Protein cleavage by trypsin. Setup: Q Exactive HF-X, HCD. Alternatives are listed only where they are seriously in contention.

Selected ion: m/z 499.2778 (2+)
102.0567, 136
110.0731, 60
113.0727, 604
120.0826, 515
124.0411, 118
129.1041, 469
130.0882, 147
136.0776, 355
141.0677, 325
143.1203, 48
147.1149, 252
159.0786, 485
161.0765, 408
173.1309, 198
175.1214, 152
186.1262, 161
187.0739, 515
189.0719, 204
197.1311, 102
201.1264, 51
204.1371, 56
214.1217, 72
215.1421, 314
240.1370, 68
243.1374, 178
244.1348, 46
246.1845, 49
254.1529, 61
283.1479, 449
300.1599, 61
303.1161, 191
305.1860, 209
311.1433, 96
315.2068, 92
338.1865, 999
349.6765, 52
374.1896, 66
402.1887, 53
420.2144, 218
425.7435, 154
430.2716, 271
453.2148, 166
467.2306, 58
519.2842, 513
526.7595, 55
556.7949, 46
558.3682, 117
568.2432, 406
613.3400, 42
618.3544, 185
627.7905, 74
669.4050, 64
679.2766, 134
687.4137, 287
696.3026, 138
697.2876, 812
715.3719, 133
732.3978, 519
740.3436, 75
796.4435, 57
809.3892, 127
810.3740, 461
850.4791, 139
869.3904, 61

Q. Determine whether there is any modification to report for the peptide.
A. No, nothing to report.

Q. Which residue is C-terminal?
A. K, lysine.

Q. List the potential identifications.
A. FYEKPSVK
Estimated confidence: 0.99

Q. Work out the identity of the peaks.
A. {"y1": 147.11, "y2": 246.18, "y4": 430.27, "y5": 558.37, "y6": 687.41, "y7": 850.48, "y7++": 425.74, "b2": 311.14, "y1-H2O": 129.10, "y1-NH3": 130.09, "y3-H2O": 315.21, "y6-H2O": 669.41, "a2": 283.15, "imm(E)": 102.06, "imm(F)": 120.08, "imm(Y)": 136.08}

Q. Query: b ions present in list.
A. b2.

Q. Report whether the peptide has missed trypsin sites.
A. It has none.